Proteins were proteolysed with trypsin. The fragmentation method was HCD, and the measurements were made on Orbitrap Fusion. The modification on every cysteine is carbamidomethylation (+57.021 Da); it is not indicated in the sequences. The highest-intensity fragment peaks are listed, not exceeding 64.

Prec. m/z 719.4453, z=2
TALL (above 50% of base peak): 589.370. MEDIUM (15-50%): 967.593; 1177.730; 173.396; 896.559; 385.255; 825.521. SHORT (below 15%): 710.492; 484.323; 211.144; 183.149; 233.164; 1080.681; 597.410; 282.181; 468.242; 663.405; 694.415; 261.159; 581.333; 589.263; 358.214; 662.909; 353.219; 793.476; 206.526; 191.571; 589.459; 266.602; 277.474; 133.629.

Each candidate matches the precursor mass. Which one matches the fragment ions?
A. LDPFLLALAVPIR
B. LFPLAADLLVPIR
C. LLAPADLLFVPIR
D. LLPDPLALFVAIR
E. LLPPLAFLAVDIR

Answer: B, LFPLAADLLVPIR.

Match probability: 0.99
Assigned peaks: 183.15 -> int(PL-CO), 211.14 -> int(PL), 233.16 -> a2, 261.16 -> b2, 282.18 -> int(PLA), 353.22 -> int(PLAA), 358.21 -> b3, 385.26 -> y3, 468.24 -> int(PLAAD), 484.32 -> y4, 581.33 -> int(PLAADL), 589.37 -> y11++, 597.41 -> y5, 662.91 -> y12++, 710.49 -> y6, 825.52 -> y7, 896.56 -> y8, 967.59 -> y9, 1080.68 -> y10, 1177.73 -> y11